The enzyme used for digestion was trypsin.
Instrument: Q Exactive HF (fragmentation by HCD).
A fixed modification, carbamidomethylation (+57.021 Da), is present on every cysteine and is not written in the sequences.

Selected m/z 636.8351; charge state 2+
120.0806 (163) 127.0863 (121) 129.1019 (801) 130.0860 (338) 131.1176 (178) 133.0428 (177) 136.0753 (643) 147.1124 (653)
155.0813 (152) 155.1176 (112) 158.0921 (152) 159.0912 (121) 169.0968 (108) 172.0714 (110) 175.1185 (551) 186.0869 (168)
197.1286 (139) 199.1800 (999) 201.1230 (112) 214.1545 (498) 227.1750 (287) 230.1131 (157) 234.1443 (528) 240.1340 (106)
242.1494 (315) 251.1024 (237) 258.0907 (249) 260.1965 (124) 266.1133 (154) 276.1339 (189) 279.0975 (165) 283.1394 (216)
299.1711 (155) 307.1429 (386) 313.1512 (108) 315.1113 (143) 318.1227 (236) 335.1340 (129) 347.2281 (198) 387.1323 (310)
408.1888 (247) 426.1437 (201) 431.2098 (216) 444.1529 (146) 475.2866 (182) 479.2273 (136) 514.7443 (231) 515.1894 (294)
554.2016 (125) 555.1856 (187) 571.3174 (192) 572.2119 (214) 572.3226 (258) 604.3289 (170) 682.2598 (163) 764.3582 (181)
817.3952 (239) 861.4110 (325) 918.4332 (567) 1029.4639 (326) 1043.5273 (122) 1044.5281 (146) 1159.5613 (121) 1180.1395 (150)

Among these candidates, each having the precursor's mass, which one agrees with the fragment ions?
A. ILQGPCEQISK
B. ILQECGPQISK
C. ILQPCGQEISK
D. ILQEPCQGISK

ILQGPCEQISK, candidate A. Number of matched b and y ions: 10 for A, 7 for B, 7 for C and 6 for D.

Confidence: 99%
Assignments: 129.1019 = y1-H2O, 130.0860 = y1-NH3, 133.0428 = imm C(cam), 147.1124 = y1, 199.1800 = a2, 227.1750 = b2, 234.1443 = y2, 283.1394 = internal-QGP, 299.1711 = internal-LQG, 315.1113 = internal-GPC, 347.2281 = y3, 387.1323 = internal-PCE, 431.2098 = y7++, 444.1529 = internal-GPCE, 475.2866 = y4, 514.7443 = y9-H2O++, 515.1894 = internal-PCEQ, 604.3289 = y5, 764.3582 = y6, 861.4110 = y7, 918.4332 = y8, 1029.4639 = y9-NH3